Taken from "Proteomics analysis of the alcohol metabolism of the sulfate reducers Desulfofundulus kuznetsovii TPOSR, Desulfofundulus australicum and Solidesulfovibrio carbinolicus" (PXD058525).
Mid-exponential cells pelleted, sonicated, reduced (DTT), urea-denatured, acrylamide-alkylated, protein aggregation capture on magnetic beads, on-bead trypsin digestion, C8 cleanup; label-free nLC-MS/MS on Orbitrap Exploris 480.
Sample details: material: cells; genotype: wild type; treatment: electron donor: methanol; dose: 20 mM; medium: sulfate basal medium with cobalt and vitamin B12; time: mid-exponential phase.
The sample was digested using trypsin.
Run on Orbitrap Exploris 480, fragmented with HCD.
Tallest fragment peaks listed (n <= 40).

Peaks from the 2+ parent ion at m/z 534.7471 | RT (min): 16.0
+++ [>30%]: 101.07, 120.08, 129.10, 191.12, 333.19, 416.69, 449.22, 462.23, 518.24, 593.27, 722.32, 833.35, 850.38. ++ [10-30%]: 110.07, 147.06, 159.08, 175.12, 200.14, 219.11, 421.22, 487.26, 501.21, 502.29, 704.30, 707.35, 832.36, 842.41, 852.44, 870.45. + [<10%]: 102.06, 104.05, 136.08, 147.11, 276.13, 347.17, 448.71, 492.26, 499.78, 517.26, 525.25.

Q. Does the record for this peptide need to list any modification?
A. Negative.

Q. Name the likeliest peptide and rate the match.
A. AFQEMEGTR
Certainty: confident, 99%
Other contenders: n/a

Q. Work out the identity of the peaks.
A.
101.07	Q immonium
102.06	E immonium
104.05	M immonium
120.08	F immonium
159.08	int GT
175.12	y1
191.12	a2
219.11	b2
276.13	int FQ
333.19	y3
347.17	b3
416.69	y7-H2O++
462.23	y4
593.27	y5
704.30	y6-H2O
722.32	y6
832.36	y7-H2O
833.35	y7-NH3
850.38	y7

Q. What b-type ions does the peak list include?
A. b2 and b3.